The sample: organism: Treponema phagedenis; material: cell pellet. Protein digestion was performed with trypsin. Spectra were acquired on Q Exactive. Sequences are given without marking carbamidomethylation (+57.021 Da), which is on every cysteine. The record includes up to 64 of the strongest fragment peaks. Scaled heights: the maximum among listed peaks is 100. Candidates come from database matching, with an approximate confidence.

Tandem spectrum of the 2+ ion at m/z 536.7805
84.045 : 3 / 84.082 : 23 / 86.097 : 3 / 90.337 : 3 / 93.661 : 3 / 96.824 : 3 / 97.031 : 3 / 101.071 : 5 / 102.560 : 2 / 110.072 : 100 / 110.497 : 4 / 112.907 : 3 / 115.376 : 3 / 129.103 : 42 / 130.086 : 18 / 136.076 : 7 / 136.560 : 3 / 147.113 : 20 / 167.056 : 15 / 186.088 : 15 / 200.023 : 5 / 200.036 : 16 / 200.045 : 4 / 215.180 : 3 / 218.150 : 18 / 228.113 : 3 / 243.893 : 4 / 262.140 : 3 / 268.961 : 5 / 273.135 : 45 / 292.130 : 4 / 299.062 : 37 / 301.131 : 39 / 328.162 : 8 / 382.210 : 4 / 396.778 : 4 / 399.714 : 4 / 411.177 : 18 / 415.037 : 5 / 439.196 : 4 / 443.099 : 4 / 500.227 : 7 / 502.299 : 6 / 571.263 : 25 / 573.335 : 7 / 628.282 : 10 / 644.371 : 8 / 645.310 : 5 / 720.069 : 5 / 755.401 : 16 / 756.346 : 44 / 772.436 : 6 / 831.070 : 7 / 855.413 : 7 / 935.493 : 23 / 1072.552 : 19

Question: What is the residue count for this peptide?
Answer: Length: 10 residues.

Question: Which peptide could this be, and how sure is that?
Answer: HYQAAGQVAK
Match confidence: secure, 99%

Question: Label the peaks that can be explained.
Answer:
84.05  Q-17 immonium
84.08  K-17 immonium
101.07  Q immonium
110.07  H immonium
129.10  y1-18
130.09  y1-17
136.08  Y immonium
147.11  y1
186.09  int. GQ
218.15  y2
273.14  a2
292.13  int. YQ
301.13  b2
328.16  int. QAAG
411.18  b3-18
500.23  b4
502.30  y5
571.26  b5
573.34  y6
628.28  b6
644.37  y7
755.40  y8-17
756.35  b7
772.44  y8
855.41  b8
935.49  y9
1072.55  parent

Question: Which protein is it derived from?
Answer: Cyclic nucleotide-binding domain protein (FUT82_12820, A0A0B7H2L8, Treponema phagedenis), residues 142 to 151.

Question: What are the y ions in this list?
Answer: y1, y2, y5, y6, y7, y8 and y9.

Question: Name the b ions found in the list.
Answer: b2, b4, b5, b6, b7 and b8.